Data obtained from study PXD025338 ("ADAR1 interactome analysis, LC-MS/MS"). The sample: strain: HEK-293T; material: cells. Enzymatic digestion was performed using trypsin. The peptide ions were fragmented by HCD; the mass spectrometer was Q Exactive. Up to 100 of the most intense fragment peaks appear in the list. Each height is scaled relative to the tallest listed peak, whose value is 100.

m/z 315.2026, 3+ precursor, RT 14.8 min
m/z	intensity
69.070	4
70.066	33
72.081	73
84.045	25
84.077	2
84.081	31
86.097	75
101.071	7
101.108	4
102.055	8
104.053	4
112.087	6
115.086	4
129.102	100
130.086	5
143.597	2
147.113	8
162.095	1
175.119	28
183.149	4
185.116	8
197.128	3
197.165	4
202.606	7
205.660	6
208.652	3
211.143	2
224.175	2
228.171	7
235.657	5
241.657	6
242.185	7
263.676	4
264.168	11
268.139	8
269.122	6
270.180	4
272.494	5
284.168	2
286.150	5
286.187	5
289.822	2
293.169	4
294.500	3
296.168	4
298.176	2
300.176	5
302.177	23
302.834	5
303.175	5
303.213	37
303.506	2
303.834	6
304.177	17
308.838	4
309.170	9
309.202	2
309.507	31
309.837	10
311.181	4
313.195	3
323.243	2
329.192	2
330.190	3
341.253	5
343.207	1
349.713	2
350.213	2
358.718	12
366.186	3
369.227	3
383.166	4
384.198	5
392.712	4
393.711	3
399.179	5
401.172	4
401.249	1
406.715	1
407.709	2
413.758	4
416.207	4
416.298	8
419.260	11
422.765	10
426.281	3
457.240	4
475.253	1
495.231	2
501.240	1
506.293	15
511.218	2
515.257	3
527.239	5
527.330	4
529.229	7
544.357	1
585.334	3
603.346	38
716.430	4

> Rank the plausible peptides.
VKLPSGSKK (99%)

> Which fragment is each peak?
ion	m/z
imm(P)	70.066
imm(V)	72.081
imm(K-NH3)	84.081
imm(L/I)	86.097
imm(K)	101.108
y1-H2O	129.102
y1-NH3	130.086
y1	147.113
b2-NH3	211.143
b2	228.171
y6-H2O²⁺	293.169
int LPS	298.176
y6²⁺	302.177
precursor-H2O³⁺	309.202
b3-H2O	323.243
b3	341.253
y7-H2O²⁺	349.713
y7²⁺	358.718
y4-H2O	401.249
y8-H2O²⁺	413.758
y4	419.260
y8²⁺	422.765
int PSGSK	457.240
y5	506.293
y6-H2O	585.334
y6	603.346
y7	716.430